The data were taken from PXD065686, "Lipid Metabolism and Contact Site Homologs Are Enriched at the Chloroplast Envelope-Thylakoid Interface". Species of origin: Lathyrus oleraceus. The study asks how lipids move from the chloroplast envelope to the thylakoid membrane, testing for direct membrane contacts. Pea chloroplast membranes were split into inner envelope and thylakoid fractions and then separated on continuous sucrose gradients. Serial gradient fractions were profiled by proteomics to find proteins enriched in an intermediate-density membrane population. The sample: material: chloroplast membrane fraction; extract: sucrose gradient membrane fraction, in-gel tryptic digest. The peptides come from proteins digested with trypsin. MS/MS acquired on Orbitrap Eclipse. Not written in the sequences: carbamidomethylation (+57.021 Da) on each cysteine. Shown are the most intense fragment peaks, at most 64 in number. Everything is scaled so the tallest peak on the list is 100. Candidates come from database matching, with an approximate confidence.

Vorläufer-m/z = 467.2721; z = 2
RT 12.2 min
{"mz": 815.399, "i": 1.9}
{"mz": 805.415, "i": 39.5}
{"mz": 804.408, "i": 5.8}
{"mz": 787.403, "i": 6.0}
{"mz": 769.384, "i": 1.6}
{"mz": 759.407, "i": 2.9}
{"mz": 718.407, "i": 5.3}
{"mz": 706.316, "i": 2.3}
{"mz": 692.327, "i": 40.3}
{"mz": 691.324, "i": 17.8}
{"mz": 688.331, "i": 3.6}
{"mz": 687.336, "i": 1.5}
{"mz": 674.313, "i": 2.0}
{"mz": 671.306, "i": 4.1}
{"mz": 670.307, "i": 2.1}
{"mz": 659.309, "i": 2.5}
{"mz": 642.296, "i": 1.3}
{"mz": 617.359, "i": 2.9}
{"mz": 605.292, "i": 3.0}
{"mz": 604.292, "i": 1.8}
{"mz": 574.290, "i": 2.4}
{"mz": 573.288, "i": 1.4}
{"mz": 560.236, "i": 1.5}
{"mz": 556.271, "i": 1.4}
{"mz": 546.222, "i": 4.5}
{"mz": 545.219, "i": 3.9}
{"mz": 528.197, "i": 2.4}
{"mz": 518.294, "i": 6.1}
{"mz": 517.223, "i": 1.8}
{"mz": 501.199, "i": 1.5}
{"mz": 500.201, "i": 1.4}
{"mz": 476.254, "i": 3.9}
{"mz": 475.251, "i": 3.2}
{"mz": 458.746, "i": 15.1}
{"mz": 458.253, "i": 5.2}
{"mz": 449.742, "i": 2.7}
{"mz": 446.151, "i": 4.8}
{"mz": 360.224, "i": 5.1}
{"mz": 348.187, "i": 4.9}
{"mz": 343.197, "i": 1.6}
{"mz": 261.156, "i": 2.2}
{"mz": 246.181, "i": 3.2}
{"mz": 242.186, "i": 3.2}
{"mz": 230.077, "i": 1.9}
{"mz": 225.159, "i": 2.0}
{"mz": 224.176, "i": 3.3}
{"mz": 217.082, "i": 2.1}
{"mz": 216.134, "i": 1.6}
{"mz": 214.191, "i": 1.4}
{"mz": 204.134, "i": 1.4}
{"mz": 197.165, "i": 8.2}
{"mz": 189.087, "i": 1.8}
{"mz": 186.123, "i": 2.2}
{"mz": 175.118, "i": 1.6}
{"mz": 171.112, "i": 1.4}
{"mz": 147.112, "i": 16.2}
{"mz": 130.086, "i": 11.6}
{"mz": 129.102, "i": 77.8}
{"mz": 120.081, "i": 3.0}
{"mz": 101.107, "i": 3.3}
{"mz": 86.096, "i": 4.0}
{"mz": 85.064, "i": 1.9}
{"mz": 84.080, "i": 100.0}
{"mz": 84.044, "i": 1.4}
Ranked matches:
  KSTVGISGGK, 0.90
Modified residues: none | Monoisotopic mass: 932.5291 Da | Share of listed intensity explained: 50% | Backbone bonds with an ion: 7 of 9 | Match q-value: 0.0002 | Taxon: Pisum sativum | Neutral mass: 932.530 Da | Residues the ladder does not order: K1-S2, G5-I6
What each peak is:
m/z 84.080: imm(K-NH3)
m/z 129.102: y1-H2O
m/z 147.112: y1
m/z 130.086: y1-NH3
m/z 518.294: y6
m/z 718.407: y8
m/z 348.187: y4
m/z 86.096: imm(L/I)
m/z 101.107: a1
m/z 617.359: y7
m/z 261.156: y3
m/z 186.123: y2-H2O
m/z 216.134: b2
m/z 204.134: y2
Probable co-eluting peptide: KLSEDNVK/2 at m/z 466.76, with b2 242.186, y2 246.181, y3 360.224, y4 475.251, b5 573.288, y5 604.292, y6 691.324, y7 804.408